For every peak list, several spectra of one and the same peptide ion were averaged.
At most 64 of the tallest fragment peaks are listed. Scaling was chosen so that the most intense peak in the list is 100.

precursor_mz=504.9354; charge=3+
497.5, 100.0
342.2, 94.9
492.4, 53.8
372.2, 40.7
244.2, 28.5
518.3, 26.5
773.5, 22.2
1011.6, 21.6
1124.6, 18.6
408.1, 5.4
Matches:
1) PRYEHGATVLQNK (confidence 90%)
Mods: none; Formula: C66H105N21O20; Calculated monoisotopic mass: 1511.7845 Da; Intensity explained: 86%
Ion assignments:
497.5, 100.0 = b9-H2O++
342.2, 94.9 = b5++
492.4, 53.8 = ?
372.2, 40.7 = y3-NH3
244.2, 28.5 = y2-NH3
518.3, 26.5 = a4
773.5, 22.2 = y7
1011.6, 21.6 = b9
1124.6, 18.6 = b10
408.1, 5.4 = ?

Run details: Taxon: Zea mays. The experiment used HCD for fragmentation. Fragment m/z values are accurate only to about 0.5.